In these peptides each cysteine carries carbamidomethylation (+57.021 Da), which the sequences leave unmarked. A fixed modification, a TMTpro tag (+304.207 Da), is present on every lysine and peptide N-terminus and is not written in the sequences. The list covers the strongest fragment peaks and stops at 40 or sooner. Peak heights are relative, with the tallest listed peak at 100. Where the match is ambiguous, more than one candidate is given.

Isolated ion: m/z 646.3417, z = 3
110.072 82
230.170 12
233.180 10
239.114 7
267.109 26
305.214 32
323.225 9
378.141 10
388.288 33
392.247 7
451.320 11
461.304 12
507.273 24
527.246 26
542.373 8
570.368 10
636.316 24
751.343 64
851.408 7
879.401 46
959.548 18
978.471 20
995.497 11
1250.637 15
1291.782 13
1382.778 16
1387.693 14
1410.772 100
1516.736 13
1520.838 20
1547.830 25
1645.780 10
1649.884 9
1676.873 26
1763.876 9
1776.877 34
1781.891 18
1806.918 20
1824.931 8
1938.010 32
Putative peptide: SDEDQVKHEEL - 0.99
Chemical formula: C70[13C]14H135N17[15N]4O30
Calculated monoisotopic mass: 1936.0035 Da
Precursor error: -0.1 ppm
Explained intensity: 64%
Protein: peptidylprolyl isomerase (FKBP10, A0A9F2QBA3)
Organism: Python bivittatus
Peak assignments: 110.072 = imm H | 239.114 = internal HE-CO | 267.109 = internal HE | 305.214 = whole tag | 392.247 = b1+ | 507.273 = b2+ | 527.246 = y4+ | 542.373 = internal KH-CO | 570.368 = internal KH | 636.316 = b3+ | 751.343 = b4+ | 851.408 = a5+ | 879.401 = b5+ | 959.548 = y5+ | 978.471 = b6+ | 1382.778 = a7+ | 1410.772 = b7+ | 1547.830 = b8+ | 1676.873 = b9+

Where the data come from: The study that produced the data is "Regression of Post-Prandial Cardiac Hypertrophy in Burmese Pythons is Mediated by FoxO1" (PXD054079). Biological source: Python bivittatus. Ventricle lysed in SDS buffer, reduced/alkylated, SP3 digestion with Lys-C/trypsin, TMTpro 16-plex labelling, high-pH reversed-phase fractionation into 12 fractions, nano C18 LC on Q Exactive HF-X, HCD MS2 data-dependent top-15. Sample conditions: material: heart ventricle tissue; mixed: pooled feeding timepoints (TMT multiplex). The sample was digested using trypsin. Mass spectrometer: Q Exactive HF-X. The peak lists were processed by MaxQuant, which moves fragments of known charge to their 1+ m/z.